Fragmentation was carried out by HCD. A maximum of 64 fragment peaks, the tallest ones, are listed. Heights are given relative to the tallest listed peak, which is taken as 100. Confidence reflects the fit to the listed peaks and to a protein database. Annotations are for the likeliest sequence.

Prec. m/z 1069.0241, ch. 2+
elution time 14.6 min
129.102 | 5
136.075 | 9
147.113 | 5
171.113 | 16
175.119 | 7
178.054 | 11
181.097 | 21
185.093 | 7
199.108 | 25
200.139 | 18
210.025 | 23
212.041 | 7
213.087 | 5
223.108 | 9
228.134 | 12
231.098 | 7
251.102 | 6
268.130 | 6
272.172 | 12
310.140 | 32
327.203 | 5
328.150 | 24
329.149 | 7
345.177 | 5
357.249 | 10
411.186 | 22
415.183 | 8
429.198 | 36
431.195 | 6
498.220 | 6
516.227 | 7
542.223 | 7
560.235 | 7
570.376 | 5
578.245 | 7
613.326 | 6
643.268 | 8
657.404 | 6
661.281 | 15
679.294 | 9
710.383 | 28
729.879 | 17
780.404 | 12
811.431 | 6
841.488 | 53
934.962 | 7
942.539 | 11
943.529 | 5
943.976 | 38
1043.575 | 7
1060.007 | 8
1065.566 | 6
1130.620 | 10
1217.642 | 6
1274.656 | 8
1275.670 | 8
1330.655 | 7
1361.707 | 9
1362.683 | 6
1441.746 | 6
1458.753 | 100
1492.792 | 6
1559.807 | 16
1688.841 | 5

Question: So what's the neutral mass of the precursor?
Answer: 2136.034 Da. Working: subtract the proton mass 1.00728 from the m/z, then multiply by 2.

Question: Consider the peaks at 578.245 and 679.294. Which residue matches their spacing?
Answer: Here the gap is 101.049, a match for threonine (T) with its residue mass of 101.048.

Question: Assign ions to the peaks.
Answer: {"y1": 147.113, "y3": 357.249, "y5": 570.376, "y6": 657.404, "y8": 841.488, "y9": 942.539, "y10": 1043.575, "y11": 1130.620, "y12": 1217.642, "y13": 1274.656, "y14": 1361.707, "y15": 1458.753, "y15++": 729.879, "y16": 1559.807, "y16++": 780.404, "y17": 1688.841, "y19++": 943.976, "b2": 251.102, "b5": 578.245, "b6": 679.294, "y1-H2O": 129.102, "y19-H2O++": 934.962, "b4-H2O": 431.195, "b5-H2O": 560.235, "b6-H2O": 661.281, "a2": 223.108, "prec-H2O++": 1060.007, "internal PT-CO": 171.113, "internal PT-H2O": 181.097, "internal SP": 185.093, "internal PT": 199.108, "internal TE-H2O": 213.087, "internal TE": 231.098, "internal PTE-H2O": 310.140, "internal PTE": 328.150, "internal SPTE": 415.183, "internal PTET": 429.198, "immonium Y": 136.075, "y13 iso1": 1275.670}

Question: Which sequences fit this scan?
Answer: YSPTETPSGSSTTPSSGRPLK, 99%

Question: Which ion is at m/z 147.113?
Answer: For m/z 147.113, the assignment is y1: the last residue (K), charge 1+.